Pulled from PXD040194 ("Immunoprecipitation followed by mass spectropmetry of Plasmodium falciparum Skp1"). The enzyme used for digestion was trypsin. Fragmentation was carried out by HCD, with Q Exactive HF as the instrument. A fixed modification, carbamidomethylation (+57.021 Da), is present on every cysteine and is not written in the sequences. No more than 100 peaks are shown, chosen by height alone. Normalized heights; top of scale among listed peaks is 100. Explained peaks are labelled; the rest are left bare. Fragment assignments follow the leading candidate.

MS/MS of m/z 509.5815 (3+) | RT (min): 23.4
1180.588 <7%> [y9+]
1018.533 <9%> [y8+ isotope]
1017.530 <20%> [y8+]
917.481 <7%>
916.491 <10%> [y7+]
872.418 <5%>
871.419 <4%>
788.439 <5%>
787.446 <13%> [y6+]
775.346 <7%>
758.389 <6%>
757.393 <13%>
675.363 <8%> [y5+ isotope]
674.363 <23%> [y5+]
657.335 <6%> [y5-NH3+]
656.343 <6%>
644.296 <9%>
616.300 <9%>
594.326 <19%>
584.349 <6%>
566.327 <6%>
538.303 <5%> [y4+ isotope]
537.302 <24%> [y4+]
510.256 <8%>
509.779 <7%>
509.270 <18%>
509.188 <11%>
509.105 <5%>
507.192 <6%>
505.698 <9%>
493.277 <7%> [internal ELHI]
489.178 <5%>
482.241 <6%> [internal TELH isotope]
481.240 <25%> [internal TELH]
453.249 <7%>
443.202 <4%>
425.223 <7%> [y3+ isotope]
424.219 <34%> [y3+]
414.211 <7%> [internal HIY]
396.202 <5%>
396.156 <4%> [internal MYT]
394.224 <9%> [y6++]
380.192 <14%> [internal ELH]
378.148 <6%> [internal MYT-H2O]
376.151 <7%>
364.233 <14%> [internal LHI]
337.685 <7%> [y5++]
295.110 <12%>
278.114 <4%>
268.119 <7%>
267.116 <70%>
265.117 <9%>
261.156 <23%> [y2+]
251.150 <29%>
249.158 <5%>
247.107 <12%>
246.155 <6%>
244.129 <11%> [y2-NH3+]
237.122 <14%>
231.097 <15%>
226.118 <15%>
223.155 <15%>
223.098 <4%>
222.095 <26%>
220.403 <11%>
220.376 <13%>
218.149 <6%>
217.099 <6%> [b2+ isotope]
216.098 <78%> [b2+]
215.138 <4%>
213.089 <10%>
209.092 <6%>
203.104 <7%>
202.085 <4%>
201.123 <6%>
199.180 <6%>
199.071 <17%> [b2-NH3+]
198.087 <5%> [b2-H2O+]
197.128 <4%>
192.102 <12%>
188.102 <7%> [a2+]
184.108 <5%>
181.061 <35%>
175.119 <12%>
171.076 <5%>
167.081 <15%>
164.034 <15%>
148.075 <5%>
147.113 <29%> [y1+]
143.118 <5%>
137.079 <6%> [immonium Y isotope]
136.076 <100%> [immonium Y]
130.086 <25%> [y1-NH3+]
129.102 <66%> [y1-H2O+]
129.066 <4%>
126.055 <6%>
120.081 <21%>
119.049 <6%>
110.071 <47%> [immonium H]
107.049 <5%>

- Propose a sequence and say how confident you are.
  SQMYTELHIYNK
ID confidence: near certain, 99%
Other contenders: nothing close

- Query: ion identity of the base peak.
  m/z 136.076 is assigned as immonium Y, that is, the immonium ion of tyrosine.